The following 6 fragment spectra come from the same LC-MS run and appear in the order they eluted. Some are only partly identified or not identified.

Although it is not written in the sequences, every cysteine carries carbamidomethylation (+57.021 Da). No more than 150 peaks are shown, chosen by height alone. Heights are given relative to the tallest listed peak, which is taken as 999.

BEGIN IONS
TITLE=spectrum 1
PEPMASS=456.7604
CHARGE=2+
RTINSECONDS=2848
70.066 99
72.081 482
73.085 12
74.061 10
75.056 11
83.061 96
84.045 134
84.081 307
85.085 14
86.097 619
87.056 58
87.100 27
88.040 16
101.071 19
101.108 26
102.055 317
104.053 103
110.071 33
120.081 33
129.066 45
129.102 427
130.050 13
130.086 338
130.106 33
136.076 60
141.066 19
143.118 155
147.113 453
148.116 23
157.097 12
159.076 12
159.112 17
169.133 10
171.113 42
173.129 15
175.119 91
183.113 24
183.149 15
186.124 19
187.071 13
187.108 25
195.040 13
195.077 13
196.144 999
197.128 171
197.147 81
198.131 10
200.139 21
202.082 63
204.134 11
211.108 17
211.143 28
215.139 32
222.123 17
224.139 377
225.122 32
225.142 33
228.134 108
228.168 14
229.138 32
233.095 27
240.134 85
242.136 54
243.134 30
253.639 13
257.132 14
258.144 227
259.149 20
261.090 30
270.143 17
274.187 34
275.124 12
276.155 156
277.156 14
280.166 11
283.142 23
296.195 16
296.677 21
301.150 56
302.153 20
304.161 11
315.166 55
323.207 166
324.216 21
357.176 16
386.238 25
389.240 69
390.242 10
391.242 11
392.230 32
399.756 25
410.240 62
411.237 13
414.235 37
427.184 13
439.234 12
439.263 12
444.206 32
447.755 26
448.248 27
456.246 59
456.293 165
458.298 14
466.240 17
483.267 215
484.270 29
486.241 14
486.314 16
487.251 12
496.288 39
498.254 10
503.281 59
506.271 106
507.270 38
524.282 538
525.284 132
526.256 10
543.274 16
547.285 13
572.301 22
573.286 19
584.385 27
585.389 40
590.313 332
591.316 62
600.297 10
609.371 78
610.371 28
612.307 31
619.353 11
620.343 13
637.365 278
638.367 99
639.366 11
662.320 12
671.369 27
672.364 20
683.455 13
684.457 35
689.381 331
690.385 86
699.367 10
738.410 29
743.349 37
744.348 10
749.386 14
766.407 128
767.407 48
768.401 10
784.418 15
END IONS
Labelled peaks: none made
Top candidate: unknown

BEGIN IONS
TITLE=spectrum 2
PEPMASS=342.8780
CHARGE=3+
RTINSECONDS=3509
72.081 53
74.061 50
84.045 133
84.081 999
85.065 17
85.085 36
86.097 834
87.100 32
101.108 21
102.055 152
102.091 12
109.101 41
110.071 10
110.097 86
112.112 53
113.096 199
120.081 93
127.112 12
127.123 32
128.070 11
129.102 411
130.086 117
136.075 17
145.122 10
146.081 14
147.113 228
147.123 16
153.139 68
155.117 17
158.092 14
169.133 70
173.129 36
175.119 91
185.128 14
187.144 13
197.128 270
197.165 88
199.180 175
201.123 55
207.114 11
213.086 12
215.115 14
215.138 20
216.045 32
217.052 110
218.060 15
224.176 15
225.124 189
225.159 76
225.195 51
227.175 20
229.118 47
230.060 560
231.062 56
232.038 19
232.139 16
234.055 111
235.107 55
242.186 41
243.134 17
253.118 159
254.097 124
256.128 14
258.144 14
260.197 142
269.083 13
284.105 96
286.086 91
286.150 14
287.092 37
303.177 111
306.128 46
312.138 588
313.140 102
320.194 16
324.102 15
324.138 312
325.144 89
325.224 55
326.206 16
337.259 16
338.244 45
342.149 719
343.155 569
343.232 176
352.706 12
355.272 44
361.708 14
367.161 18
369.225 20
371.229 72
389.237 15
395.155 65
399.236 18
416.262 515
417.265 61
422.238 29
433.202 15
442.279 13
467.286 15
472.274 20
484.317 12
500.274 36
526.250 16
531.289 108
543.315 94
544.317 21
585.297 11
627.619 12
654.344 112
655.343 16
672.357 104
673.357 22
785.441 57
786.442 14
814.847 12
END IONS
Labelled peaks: y(1) (147.113), y(1)^2 (74.061), y(2) (260.197), y(3) (389.237), y(4) (472.274), y(5) (543.315), y(6) (672.357), y(7) (785.441), b(2) (242.186), b(3) (355.272), b(4) (484.317), y(1)-H2O (129.102), y(1)-NH3 (130.086), y(3)-H2O (371.229), y(6)-H2O (654.344), b(2)-H2O (224.176), b(2)-NH3 (225.159), b(3)-H2O (337.259), b(3)-NH3 (338.244), b(3)-H2O^2 (169.133), b(4)-NH3 (467.286), a(1) (101.108), Imm-E-H2O (84.045), Imm-K-NH3 (84.081), Imm-L/I (86.097), Imm-E (102.055), Imm-K-NH3 isotope (85.085), Imm-L/I isotope (87.100), y(5) isotope (544.317), y(6)-H2O isotope (655.343), y(6) isotope (673.357), y(7) isotope (786.442)
Top candidate: KLLEAT[Dehydrated]ELK
Confidence: 0.75
Also possible: KLLEATE[Dehydrated]LK (prob. 0.10)
The doubt is over which residue is modified.
Source protein: Spectrin alpha chain, non-erythrocytic 1 (Sptan1, P16546) | Location: 662-670

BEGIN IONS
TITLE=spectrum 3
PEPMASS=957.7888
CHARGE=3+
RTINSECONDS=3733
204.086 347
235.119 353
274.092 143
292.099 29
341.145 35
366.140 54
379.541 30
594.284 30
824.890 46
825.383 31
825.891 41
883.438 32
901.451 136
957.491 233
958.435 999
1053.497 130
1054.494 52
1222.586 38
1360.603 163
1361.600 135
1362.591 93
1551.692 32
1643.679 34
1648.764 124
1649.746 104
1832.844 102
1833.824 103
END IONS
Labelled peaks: y(6) (594.284), y(10) (1053.497), y(15) (1551.692), y(16) (1648.764), y(16)^2 (824.890), y(18) (1832.844), b(2) (235.119), b(4)^2 (204.086), b(9) (901.451), b(12) (1222.586), b(9)-H2O (883.438), int(PGDA) (341.145), y(10) isotope (1054.494)
Top candidate: HPGDAPVLNHPSPPGSQEPAYQGSTSSR picked at isotope +1
Confidence: 0.90
Matched intensity: 40% | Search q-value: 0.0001 | Source protein: Rho guanine nucleotide exchange factor 11 (Arhgef11, Q68FM7) | Location: 1114-1141

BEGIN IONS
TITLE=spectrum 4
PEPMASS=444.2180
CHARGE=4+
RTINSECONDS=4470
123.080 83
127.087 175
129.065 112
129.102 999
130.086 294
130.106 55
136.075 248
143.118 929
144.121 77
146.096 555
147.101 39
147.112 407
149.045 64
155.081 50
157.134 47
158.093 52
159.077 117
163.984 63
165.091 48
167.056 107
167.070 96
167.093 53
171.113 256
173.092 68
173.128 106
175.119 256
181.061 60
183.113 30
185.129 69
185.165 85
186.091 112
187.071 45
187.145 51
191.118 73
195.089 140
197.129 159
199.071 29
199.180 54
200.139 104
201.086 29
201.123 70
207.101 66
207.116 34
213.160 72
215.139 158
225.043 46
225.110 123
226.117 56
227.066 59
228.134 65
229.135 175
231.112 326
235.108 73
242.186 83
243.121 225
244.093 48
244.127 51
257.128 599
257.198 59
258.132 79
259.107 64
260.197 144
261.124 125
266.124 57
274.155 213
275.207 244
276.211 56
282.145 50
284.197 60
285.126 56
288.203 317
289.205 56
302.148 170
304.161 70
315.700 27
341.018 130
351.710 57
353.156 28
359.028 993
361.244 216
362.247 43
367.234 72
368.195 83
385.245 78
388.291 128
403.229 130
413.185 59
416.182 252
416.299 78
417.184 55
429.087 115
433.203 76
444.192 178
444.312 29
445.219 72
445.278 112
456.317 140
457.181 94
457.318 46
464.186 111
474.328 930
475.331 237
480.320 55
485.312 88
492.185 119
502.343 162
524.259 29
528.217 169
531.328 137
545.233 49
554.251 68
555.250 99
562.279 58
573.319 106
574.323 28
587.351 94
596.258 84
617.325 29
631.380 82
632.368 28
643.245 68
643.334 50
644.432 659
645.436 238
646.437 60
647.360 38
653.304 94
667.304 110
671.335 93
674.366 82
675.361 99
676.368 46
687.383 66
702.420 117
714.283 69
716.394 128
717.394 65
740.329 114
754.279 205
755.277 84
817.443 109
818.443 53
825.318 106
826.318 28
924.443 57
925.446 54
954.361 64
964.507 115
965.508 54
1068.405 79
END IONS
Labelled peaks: y(1) (147.112), y(2) (275.207), y(3) (388.291), y(5) (631.380), y(6) (702.420), y(6)^2 (351.710), y(7) (817.443), y(8) (964.507), b(1) (155.081), b(2) (302.148), b(4) (545.233), y(1)-H2O (129.102), y(1)-NH3 (130.086), y(2)-H2O (257.198), y(4)-NH3 (485.312), b(2)-NH3 (285.126), b(3)-NH3 (413.185), a(1) (127.087), a(2) (274.155), y(1)-H2O isotope (130.106), y(2) isotope (276.211), y(7) isotope (818.443), y(8) isotope (965.508)
Top candidate: [Delta:H(2)C(2)]-QFQDAGHFDAENIKK
Confidence: 0.70

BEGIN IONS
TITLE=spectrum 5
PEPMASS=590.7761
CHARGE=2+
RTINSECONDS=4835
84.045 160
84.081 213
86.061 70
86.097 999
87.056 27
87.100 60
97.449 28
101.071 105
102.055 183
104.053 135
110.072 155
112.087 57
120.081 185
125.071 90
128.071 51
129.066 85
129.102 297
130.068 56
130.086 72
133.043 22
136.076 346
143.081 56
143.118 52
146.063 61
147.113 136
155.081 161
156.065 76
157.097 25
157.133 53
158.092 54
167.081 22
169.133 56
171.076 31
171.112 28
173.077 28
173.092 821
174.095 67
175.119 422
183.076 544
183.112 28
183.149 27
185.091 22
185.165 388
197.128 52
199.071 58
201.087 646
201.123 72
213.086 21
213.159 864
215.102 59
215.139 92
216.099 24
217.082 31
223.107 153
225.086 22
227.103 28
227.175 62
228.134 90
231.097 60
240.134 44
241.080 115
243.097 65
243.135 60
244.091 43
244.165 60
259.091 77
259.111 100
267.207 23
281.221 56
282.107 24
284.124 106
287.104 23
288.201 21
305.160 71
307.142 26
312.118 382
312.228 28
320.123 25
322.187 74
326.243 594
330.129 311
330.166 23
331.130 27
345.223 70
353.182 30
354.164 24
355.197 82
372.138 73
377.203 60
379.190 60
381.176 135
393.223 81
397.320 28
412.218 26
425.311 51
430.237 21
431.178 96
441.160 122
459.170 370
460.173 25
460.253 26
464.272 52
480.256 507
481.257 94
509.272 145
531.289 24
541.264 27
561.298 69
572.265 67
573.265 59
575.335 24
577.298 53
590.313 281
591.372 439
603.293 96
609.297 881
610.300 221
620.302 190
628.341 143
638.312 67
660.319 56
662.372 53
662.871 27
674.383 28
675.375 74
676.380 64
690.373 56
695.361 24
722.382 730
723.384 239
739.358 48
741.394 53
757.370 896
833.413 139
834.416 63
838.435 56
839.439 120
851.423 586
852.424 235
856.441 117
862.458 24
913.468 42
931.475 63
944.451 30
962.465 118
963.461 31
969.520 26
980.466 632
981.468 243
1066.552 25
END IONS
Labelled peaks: y(1) (175.119), y(2) (322.187), y(3) (393.223), y(4) (480.256), y(5) (609.297), y(6) (722.382), y(7) (851.423), y(8) (980.466), b(2) (201.087), b(3) (330.129), b(4) (459.170), y(1)-NH3 (158.092), y(2)-NH3 (305.160), y(6)-NH3^2 (353.182), y(7)-H2O (833.413), b(2)-H2O (183.076), b(3)-H2O (312.118), b(4)-H2O (441.160), a(1) (86.061), a(2) (173.092), a(4) (431.178), int(SE-H2O) (199.071), int(EI-CO) (215.139), int(SE) (217.082), int(EE-CO) (231.097), int(EE-H2O) (241.080), int(EI) (243.135), int(EE) (259.091), int(IES) (330.166), Imm-E-H2O (84.045), Imm-L/I (86.097), Imm-E (102.055), Imm-R-NH3 (112.087), Imm-F (120.081), Imm-L/I isotope (87.100), a(2) isotope (174.095), b(3) isotope (331.130), b(4) isotope (460.173), y(4) isotope (481.257), y(5) isotope (610.300), y(6) isotope (723.384), y(7)-H2O isotope (834.416), y(7) isotope (852.424), y(8) isotope (981.468)
Top candidate: [Delta:H(2)C(2)]-SSEEIESAFR
Confidence: 0.85
Mass error: -2.7 ppm | Matched intensity: 52% | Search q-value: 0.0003 | Source protein: Spectrin alpha chain, non-erythrocytic 1 (Sptan1, P16546) | Location: 2405-2414

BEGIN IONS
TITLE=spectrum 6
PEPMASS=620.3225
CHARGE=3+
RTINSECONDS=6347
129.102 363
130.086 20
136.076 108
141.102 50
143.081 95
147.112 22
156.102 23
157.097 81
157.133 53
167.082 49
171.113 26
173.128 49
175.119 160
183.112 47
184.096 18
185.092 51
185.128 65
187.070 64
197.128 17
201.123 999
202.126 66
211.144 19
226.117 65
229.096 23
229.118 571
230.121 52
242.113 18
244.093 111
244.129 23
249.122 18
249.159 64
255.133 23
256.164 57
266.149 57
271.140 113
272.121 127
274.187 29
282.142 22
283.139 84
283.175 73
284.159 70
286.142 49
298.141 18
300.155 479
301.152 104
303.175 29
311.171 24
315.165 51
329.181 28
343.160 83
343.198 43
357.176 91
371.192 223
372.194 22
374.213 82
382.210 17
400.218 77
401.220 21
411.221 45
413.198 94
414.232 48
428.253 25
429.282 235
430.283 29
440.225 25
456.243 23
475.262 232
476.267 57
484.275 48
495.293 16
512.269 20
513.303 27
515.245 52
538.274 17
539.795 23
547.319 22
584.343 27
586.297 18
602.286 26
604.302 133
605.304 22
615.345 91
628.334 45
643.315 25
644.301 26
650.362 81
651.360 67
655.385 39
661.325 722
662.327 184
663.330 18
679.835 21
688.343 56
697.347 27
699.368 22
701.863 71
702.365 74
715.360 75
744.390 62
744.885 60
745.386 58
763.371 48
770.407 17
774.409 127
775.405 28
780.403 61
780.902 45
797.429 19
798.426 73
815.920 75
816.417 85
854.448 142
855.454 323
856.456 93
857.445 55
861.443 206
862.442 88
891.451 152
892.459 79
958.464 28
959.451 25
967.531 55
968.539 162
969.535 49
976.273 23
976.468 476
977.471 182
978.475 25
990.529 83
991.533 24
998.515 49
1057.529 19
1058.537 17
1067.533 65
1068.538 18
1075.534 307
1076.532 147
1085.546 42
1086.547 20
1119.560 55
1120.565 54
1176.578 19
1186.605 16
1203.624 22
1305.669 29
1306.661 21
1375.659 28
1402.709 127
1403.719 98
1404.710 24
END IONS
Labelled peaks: y(1) (175.119), y(2) (303.175), y(3) (374.213), y(4) (475.262), y(5) (604.302), y(6) (661.325), y(7) (774.409), y(8) (861.443), y(9) (976.468), y(10) (1075.534), y(10)^2 (538.274), y(11) (1203.624), y(13)^2 (688.343), y(15)^2 (780.403), y(16)^2 (815.920), b(2) (229.118), b(3) (300.155), b(4) (371.192), b(5) (484.275), b(10) (998.515), b(11) (1085.546), b(13)^2 (628.334), y(5)-H2O (586.297), y(6)-H2O (643.315), y(6)-NH3 (644.301), y(9)-H2O (958.464), y(10)-H2O (1057.529), y(11)-NH3 (1186.605), y(13)-NH3^2 (679.835), b(3)-H2O (282.142), b(11)-H2O (1067.533), a(2) (201.123), a(4) (343.198), int(AA) (143.081), int(LA-CO) (157.133), int(LG) (171.113), int(LA) (185.128), int(GE) (187.070), int(DK) (244.129), int(LAA) (256.164), int(GDK) (301.152), int(ALGD) (357.176), int(GDKV) (400.218), int(LGDK) (414.232), a(2) isotope (202.126), b(2) isotope (230.121), b(4) isotope (372.194), int(GDKV) isotope (401.220), y(4) isotope (476.267), y(5) isotope (605.304), y(6) isotope (662.327), y(6) 2nd isotope (663.330), y(15)^2 isotope (780.902), y(16)^2 isotope (816.417), y(8) isotope (862.442), y(9) isotope (977.471), y(9) 2nd isotope (978.475), y(10)-H2O isotope (1058.537), b(11)-H2O isotope (1068.538), y(10) isotope (1076.532), b(11) isotope (1086.547)
Top candidate: DLAALGDKVN[Deamidated]SLGETAQR
Confidence: 0.99
Mass error: +1.3 ppm | Matched intensity: 57% | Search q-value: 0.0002 | Source protein: Spectrin alpha chain, non-erythrocytic 1 (Sptan1, P16546) | Location: 1281-1298

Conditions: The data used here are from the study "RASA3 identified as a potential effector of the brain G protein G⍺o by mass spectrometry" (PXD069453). Source organism: Mus musculus. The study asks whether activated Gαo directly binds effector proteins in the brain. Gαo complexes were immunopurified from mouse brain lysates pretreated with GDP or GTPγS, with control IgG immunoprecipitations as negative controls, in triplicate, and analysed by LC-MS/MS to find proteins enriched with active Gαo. Sample details: material: whole brain lysate immunoprecipitate; treatment: control IgG IP; extract: gel plug in-gel tryptic digest. The protease here was trypsin. Spectra from Q Exactive Plus.